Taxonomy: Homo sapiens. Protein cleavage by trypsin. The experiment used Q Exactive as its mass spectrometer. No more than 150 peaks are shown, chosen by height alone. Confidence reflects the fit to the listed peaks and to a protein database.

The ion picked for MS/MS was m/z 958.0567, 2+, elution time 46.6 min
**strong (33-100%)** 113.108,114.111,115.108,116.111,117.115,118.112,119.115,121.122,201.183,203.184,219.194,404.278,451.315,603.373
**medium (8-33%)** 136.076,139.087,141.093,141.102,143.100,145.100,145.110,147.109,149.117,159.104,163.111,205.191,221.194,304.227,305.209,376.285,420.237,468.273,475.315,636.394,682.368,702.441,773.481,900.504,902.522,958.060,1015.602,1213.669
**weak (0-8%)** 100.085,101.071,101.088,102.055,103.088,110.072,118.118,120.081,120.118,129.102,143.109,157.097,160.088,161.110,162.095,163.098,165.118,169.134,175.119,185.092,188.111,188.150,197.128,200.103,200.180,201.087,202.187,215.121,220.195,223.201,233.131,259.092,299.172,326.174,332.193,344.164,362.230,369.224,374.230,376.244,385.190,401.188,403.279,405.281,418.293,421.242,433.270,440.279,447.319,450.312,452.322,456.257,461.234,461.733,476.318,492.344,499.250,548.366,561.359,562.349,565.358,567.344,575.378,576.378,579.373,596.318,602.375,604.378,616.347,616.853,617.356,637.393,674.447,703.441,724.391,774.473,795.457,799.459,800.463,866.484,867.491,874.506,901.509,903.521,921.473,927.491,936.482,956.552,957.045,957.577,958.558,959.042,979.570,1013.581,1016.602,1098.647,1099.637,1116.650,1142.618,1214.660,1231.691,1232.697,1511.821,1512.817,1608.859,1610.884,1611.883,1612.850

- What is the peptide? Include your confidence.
  (+304.21)-VAQVAEITYGQK(+304.21)
Confidence in the match: very strong
Close rivals: none close

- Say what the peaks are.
  101.071: immonium Q
102.055: immonium E
113.108: reporter ion
114.111: reporter ion
115.108: reporter ion
116.111: reporter ion
117.115: reporter ion
118.112: reporter ion
118.118: reporter ion
119.115: reporter ion
120.118: reporter ion
121.122: reporter ion
136.076: immonium Y
299.172: AQV internal
305.209: intact tag
376.285: a1
404.278: b1
405.281: b1 isotope
447.319: a2
451.315: y1
452.322: y1 isotope
475.315: b2
476.318: b2 isotope
561.359: y2-H2O
562.349: y2-NH3
575.378: a3
576.378: a3 isotope
579.373: y2
603.373: b3
604.378: b3 isotope
636.394: y3
637.393: y3 isotope
674.447: a4
702.441: b4
703.441: b4 isotope
773.481: b5
799.459: y4
800.463: y4 isotope
900.504: y5
901.509: y5 isotope
902.522: b6
903.521: b6 isotope
958.060: p(2+)
958.558: p(2+) isotope
1013.581: y6
1015.602: b7
1016.602: b7 isotope
1098.647: b8-H2O
1116.650: b8
1213.669: y8
1511.821: y11
1512.817: y11 isotope

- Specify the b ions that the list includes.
  b1, b2, b3, b4, b5, b6, b7 and b8.

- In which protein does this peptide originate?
  Erlin-2 (ERLIN2, O94905), residues 221 to 232.

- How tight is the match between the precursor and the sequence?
  The expected m/z is 958.0591, making the error -2.5 ppm.

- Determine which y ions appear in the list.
  y1, y2, y3, y4, y5, y6, y8 and y11.